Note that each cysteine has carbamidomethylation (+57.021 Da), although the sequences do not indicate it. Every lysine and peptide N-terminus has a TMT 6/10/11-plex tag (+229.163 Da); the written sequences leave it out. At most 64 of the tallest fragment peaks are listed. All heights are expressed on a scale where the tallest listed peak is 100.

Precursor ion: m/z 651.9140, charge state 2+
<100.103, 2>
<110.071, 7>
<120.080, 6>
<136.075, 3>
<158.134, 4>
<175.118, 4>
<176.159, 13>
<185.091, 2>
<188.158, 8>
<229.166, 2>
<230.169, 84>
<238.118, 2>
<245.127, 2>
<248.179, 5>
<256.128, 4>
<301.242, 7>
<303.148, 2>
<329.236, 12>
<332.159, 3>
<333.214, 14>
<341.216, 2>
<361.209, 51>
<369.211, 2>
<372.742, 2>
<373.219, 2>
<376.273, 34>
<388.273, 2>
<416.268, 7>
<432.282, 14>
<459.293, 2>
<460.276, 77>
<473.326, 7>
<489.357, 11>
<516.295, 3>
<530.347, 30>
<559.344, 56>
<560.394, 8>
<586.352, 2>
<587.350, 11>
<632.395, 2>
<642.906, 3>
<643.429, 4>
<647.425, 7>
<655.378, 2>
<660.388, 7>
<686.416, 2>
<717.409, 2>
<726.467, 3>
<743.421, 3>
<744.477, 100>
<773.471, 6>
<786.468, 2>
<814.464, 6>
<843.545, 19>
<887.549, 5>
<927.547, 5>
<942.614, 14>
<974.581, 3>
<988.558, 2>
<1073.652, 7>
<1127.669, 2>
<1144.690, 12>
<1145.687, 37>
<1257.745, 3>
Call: MVVPSALK (prob. 99%)
PTMs: only the fixed ones; Precursor mass error: -0.9 ppm; Intensity explained: 68%; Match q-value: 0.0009; Neutral mass: 1301.813 Da; Order taken from the database: none
Matched peaks:
<100.103, 2> ?
<110.071, 7> ?
<120.080, 6> ?
<136.075, 3> ?
<158.134, 4> ?
<175.118, 4> ?
<176.159, 13> ?
<185.091, 2> internal-PS
<188.158, 8> ?
<229.166, 2> ?
<230.169, 84> tag ion
<238.118, 2> internal-PSA-H2O
<245.127, 2> ?
<248.179, 5> ?
<256.128, 4> internal-PSA
<301.242, 7> ?
<303.148, 2> ?
<329.236, 12> ?
<332.159, 3> ?
<333.214, 14> a1
<341.216, 2> ?
<361.209, 51> b1
<369.211, 2> internal-PSAL
<372.742, 2> y5++
<373.219, 2> ?
<376.273, 34> y1
<388.273, 2> ?
<416.268, 7> ?
<432.282, 14> a2
<459.293, 2> ?
<460.276, 77> b2
<473.326, 7> ?
<489.357, 11> y2
<516.295, 3> ?
<530.347, 30> ?
<559.344, 56> b3
<560.394, 8> y3
<586.352, 2> ?
<587.350, 11> ?
<632.395, 2> ?
<642.906, 3> precursor-H2O++
<643.429, 4> ?
<647.425, 7> y4
<655.378, 2> ?
<660.388, 7> ?
<686.416, 2> ?
<717.409, 2> ?
<726.467, 3> y5-H2O
<743.421, 3> b5
<744.477, 100> y5
<773.471, 6> ?
<786.468, 2> a6
<814.464, 6> b6
<843.545, 19> y6
<887.549, 5> ?
<927.547, 5> b7
<942.614, 14> y7
<974.581, 3> ?
<988.558, 2> ?
<1073.652, 7> ?
<1127.669, 2> ?
<1144.690, 12> ?
<1145.687, 37> ?
<1257.745, 3> ?

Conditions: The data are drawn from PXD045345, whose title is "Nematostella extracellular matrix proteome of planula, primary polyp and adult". Sample organism: Nematostella vectensis. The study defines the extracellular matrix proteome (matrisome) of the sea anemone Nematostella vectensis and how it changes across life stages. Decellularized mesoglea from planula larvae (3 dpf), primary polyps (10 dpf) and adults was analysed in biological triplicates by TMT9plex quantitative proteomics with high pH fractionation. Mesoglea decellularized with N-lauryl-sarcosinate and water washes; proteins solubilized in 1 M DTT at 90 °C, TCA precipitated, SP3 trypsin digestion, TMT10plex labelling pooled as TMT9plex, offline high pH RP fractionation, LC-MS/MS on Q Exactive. The sample: material: decellularized mesoglea (extracellular matrix). Digested with trypsin. Measurements were performed with Q Exactive as the instrument.